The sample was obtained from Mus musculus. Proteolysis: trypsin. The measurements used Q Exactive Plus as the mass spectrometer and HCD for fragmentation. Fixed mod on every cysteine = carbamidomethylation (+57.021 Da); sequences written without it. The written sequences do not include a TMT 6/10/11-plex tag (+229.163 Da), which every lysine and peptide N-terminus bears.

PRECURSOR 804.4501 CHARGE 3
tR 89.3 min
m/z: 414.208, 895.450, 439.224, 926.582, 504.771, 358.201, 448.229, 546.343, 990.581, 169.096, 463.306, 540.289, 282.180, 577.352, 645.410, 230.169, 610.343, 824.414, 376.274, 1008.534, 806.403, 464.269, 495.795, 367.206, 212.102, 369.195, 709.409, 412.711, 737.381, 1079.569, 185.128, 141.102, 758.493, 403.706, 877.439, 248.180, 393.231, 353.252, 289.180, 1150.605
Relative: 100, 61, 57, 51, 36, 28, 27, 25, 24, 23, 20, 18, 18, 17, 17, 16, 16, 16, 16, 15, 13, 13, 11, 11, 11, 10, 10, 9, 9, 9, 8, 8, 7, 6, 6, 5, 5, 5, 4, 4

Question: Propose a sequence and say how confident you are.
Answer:
1) YAICSALAASALPALVM[Oxidation]SK (confidence 0.99)

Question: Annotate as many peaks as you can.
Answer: 230.169 (intact tag); 282.180 (ALP internal); 376.274 (y1); 393.231 (b1); 463.306 (y2); 464.269 (b2); 495.795 (y7^2+); 546.343 (y3-CH4SO); 577.352 (b3); 610.343 (y3); 645.410 (y4-CH4SO); 709.409 (y4); 737.381 (b4); 758.493 (y5-CH4SO); 806.403 (b5-H2O); 824.414 (b5); 877.439 (b6-H2O); 895.450 (b6); 926.582 (y7-CH4SO); 990.581 (y7); 1008.534 (b7); 1079.569 (b8); 1150.605 (b9)